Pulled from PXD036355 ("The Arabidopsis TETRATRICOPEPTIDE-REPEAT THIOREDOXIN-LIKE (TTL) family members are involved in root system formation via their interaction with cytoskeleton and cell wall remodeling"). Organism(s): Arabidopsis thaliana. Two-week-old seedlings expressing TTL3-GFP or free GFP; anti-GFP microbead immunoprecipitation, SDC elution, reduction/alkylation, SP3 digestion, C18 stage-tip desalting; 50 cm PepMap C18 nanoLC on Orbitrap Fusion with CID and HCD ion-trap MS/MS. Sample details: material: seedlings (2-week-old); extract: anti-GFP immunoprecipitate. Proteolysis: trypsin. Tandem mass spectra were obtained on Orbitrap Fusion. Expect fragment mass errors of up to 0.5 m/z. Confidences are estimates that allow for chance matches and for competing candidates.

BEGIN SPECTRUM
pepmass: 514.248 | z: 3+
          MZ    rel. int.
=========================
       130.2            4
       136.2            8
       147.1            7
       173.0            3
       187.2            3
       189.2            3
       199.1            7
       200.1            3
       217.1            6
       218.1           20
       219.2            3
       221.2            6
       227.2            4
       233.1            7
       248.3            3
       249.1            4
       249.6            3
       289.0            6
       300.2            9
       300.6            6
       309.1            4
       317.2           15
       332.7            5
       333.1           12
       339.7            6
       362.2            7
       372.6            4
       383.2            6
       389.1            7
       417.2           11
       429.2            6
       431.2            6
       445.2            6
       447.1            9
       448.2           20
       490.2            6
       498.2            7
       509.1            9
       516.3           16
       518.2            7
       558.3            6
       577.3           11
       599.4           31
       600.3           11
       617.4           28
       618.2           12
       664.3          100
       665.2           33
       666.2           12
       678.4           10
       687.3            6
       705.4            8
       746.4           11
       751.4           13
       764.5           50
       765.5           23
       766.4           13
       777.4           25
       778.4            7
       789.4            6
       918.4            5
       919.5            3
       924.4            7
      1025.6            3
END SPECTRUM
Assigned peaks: y_1 147.1, y_2 218.1, y_3 333.1, y_4 448.2, y_5 577.3, y_6 664.3, y_6^2+ 332.7, y_7 777.4, y_8 924.4, y_9 1025.6, y_12^2+ 678.4, b_4 417.2, b_5 516.3, b_6 617.4, b_6^2+ 309.1, b_7 764.5, y_4-17 431.2, b_5-18 498.2, b_6-18 599.4, b_7-18 746.4, b_6 M+1 618.2, y_6 M+1 665.2, b_7 M+1 765.5, y_7 M+1 778.4
Peptide call: KGC[Carbamidomethyl]AVTFISEDDAK
ID confidence: 99%
Monoisotopic mass: 1539.7239 Da; Intensity explained: 64%; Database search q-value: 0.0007; Neutral mass: 1539.722 Da